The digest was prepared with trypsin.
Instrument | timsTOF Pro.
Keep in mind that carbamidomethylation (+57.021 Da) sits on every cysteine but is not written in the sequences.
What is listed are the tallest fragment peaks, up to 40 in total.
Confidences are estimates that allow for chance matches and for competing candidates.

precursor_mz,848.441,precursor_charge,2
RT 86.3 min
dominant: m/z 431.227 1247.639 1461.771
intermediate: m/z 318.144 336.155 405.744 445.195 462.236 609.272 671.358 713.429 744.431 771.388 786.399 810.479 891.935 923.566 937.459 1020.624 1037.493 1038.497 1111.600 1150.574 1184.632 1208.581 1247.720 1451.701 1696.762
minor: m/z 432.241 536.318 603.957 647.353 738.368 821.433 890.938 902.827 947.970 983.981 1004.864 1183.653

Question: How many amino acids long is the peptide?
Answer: The peptide has 15 residues.

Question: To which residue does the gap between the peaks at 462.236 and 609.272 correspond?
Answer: That is a gap of 147.036, so it matches methionine (M) with oxidation (residue mass 147.035).

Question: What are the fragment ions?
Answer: 318.144 (b3-H2O); 336.155 (b3); 431.227 (b4-H2O); 462.236 (y4); 609.272 (y5); 821.433 (y7); 1037.493 (y9); 1150.574 (y10); 1247.639 (y11); 1461.771 (y13)

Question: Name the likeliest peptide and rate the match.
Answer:
1) SFTIPLTDLVM(+15.99)PSMK | 95%